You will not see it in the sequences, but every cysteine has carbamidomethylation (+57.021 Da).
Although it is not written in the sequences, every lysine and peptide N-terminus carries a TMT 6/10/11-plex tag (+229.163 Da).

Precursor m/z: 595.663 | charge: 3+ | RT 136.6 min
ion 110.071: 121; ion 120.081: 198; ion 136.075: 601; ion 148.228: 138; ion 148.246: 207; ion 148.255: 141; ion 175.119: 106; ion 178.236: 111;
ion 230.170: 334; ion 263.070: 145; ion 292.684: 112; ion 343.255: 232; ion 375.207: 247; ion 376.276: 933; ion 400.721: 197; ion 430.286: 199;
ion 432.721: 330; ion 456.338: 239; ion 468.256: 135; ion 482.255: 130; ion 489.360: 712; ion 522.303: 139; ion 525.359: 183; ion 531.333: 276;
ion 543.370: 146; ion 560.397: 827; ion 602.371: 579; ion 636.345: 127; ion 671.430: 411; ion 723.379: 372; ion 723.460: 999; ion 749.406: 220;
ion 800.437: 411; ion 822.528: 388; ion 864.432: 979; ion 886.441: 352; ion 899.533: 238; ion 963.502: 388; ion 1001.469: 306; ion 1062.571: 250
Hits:
1. IISQLDYSNFSIR (prob. 0.99)
Mods: only the fixed ones
Chemical formula: C78[13C]4H130N19[15N]O24
Theoretical neutral mass: 1783.9671 Da
Intensity explained: 30%
Backbone bonds with an ion: 10 of 12
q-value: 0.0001
Protein: acylphosphatase (ACYP2, A0ABI7VRA8)
Organism: Felis catus
Identified fragments: 175.119 y1 | 522.303 y4 | 636.345 y5 | 723.379 y6 | 886.441 y7 | 1001.469 y8 | 343.255 b1 | 456.338 b2 | 543.370 b3 | 671.430 b4 | 899.533 b6 | 525.359 b3-H2O | 120.081 imm(F) | 136.075 imm(Y) | 230.170 whole tag

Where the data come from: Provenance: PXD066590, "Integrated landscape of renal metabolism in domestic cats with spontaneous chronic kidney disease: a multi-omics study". Sample organism: Felis catus. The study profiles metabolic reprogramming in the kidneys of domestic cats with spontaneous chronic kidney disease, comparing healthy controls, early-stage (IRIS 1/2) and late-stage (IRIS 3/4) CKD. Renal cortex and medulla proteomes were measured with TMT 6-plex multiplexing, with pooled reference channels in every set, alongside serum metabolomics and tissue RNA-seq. Protein cleavage by trypsin. Instrument used: Orbitrap Fusion Lumos.